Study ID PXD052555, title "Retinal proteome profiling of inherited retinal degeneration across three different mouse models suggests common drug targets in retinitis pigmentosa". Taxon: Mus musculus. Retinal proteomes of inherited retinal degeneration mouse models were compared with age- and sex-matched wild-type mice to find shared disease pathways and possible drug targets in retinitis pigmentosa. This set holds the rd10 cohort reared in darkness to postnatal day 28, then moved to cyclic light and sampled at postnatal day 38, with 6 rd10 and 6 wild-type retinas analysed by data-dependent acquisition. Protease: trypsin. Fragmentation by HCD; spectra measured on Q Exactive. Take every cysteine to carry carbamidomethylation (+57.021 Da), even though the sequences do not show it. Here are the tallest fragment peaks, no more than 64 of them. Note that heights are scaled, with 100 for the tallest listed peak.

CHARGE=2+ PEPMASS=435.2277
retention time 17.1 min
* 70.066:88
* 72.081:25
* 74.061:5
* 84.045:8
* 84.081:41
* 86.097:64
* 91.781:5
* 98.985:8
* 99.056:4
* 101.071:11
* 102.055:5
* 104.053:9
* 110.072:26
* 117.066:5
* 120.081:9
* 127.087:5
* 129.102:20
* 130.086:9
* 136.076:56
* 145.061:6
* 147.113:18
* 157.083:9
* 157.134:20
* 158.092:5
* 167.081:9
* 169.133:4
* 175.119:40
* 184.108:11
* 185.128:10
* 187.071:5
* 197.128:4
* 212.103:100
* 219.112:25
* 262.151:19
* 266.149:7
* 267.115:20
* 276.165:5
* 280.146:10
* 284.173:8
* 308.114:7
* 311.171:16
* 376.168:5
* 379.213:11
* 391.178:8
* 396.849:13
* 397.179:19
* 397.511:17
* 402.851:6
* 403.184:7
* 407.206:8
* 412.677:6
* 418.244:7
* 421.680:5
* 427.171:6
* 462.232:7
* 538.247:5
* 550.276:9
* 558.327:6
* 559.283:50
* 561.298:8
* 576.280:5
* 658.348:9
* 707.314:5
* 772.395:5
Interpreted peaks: y1 (175.119), y2 (262.151), y4 (462.232), y5 (559.283), y5^2 (280.146), y6 (658.348), y7 (772.395), b2 (212.103), b3 (311.171), y1-NH3 (158.092), a2 (184.108), imm(P) (70.066), imm(V) (72.081), imm(E-H2O) (84.045), imm(E) (102.055)
Candidate: PNVPAESR
Confidence in the match: almost certain, 99%
Mass error: +0.7 ppm
Matched intensity: 40%
Backbone bonds with an ion: 6 of 7